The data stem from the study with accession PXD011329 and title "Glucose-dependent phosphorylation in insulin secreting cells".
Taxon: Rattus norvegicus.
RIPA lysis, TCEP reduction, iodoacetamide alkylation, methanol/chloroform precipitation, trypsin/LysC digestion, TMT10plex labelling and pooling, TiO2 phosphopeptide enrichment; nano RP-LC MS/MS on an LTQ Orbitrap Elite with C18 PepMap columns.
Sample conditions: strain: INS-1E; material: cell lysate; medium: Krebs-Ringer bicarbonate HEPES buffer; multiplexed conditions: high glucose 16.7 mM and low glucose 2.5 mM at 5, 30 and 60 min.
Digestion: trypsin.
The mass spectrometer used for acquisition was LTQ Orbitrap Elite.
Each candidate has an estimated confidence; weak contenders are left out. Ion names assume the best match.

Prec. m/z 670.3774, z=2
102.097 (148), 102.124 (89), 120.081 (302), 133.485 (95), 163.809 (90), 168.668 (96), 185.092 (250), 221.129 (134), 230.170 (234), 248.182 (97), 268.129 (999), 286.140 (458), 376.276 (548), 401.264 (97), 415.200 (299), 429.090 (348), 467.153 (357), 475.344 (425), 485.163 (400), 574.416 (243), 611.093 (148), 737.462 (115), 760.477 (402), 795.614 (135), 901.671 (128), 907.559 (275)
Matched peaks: 376.276: y1, 475.344: y2, 574.416: y3, 760.477: y5, 185.092: b2, 286.140: b3, 268.129: b3-H2O, 415.200: b4-H2O, 120.081: F immonium, 230.170: intact tag
Proposed peptides:
1) [Acetyl]-AATFFGEVVK[TMT6plex] [high]
Elemental formula: C61[13C]4H99N12[15N]O17
Precursor mass error: +1.2 ppm
Intensity explained: 60%
Bonds covered: 6 of 9
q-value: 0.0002
Protein: Proteasome assembly chaperone 1 (Psmg1, A6KPT1)
Residues the ladder does not order: A1-A2, G6-E7